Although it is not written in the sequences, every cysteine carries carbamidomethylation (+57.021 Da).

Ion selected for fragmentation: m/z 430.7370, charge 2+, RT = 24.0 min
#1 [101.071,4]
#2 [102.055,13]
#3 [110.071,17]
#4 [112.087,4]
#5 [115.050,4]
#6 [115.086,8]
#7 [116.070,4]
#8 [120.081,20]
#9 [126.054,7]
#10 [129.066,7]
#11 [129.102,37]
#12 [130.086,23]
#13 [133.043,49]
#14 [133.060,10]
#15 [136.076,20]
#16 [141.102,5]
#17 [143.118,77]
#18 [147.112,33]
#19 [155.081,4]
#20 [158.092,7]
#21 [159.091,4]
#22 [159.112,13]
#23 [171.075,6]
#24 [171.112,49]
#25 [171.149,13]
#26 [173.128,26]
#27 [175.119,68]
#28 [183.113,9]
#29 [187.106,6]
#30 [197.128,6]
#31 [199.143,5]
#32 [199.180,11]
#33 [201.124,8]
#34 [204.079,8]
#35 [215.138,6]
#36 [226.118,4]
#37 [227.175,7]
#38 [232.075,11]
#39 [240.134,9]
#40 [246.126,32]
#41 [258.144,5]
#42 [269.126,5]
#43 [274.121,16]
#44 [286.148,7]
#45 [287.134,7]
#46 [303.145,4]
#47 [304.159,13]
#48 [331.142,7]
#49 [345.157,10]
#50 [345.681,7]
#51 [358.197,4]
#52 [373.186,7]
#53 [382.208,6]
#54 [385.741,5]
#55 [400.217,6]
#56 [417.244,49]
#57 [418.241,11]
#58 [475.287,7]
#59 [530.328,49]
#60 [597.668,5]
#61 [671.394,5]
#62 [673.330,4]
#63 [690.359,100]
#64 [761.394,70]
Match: VACLLER
Confidence in the match: 99%
Modifications: only the fixed ones
Molecular formula: C36H65N11O11S
Calculated mass: 859.4586 Da
Precursor mass error: +1.0 ppm
Explained intensity: 65%
Bonds covered: 6 of 6
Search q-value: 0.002
Taxon: Homo sapiens
Labelled peaks: 175.12 (y1), 304.16 (y2), 417.24 (y3), 530.33 (y4), 690.36 (y5), 345.68 (y5(2+)), 761.39 (y6), 171.11 (b2), 331.14 (b3), 158.09 (y1-17), 286.15 (y2-18), 287.13 (y2-17), 400.22 (y3-17), 673.33 (y5-17), 143.12 (a2), 303.15 (a3), 199.18 (internal LL-28), 204.08 (internal AC-28), 227.18 (internal LL), 232.08 (internal AC), 246.13 (internal CL-28), 274.12 (internal CL), 345.16 (internal ACL), 102.06 (immonium E), 112.09 (immonium R-17), 133.04 (immonium C(cam))

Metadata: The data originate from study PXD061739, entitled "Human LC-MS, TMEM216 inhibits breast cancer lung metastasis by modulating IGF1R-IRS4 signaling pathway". The analysed material came from Homo sapiens. The sample: strain: 293FT; material: cells; genotype: Flag-TMEM216 expression; treatment: Flag pull-down, bait TMEM216; extract: anti-Flag affinity eluate, SDS-PAGE gel band. The digesting enzyme was trypsin. Instrument = Q Exactive; fragmentation = HCD.